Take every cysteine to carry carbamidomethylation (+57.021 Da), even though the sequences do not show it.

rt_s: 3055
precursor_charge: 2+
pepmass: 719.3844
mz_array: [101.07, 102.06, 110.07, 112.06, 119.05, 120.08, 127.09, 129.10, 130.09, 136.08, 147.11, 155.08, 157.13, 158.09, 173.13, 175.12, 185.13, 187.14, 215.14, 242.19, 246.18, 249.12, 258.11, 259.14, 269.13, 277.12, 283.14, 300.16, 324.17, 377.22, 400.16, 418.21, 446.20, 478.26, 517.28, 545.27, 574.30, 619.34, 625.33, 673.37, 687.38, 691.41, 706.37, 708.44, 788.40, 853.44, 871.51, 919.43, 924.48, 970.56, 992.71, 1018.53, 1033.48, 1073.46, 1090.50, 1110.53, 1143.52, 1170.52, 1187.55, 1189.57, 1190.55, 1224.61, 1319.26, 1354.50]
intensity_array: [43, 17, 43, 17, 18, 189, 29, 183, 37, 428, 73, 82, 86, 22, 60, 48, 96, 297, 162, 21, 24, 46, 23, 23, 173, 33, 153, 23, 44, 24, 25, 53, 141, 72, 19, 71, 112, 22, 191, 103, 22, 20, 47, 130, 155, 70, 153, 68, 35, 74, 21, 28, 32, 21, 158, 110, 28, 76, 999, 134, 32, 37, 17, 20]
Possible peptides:
- TLIDAAFSSGASAVK (prob. 99%)
Molecular formula: C63H104N16O22; Theoretical neutral mass: 1436.7511 Da; Matched intensity: 20%; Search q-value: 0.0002; Protein: NeuB (TPE_0907, S5ZZ09); Observed mass: 1436.754 Da; Order not fixed by the main ion series: T1-L2, I3-A5, S9-A13
Ion assignments:
Imm-F	120.08
y1-H2O	129.10
y1-NH3	130.09
y1	147.11
a2	187.14
b2	215.14
y2	246.18
y7	619.34
y8	706.37
y9	853.44
y10	924.48
Likely interfering peptide: IAIKPGQYVPGNMYFTTTR/3 at m/z 719.71, with y1 175.12, b2 185.13, y3 377.22, y4 478.26, y5 625.33, b7 708.44, y6 788.40, b8 871.51, y7 919.43, y8 1033.48, y9 1090.50, y10 1187.55

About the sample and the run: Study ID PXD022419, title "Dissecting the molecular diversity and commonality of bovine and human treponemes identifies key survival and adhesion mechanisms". Recorded for this sample: organism: Treponema pedis; material: cell pellet. Protein cleavage by trypsin. MS/MS acquired on Q Exactive.